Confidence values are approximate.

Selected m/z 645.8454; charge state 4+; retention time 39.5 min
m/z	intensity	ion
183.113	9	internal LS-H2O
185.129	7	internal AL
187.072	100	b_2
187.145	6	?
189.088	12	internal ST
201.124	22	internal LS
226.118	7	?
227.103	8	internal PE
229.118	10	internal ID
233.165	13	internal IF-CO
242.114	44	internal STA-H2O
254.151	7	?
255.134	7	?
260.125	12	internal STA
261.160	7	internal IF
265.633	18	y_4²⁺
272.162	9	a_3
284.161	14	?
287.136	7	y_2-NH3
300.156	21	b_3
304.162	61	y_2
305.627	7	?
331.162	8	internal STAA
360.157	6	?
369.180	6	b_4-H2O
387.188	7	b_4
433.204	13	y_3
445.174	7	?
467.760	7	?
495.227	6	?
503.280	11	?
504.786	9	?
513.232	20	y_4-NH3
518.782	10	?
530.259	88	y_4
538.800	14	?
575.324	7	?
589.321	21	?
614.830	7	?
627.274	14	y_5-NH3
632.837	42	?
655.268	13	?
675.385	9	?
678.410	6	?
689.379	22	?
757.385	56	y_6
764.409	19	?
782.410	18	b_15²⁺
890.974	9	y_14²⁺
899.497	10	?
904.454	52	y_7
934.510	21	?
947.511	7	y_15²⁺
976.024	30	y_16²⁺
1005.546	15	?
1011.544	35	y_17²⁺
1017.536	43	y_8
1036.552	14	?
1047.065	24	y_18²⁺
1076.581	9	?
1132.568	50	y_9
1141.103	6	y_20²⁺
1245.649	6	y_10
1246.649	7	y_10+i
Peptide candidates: {"DALSTAAGILREHIDIFINPEER": "very strong, 99%"}
Matched intensity: 72%; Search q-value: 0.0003; Observed mass: 2579.352 Da; Residues whose order the peaks leave open: D1-A2, L10-H13, I18-N19, E22-R23

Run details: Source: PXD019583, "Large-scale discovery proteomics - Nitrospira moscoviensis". Species: Nitrospira moscoviensis. Digestion protease: trypsin. Mass spectrometer: Q Exactive.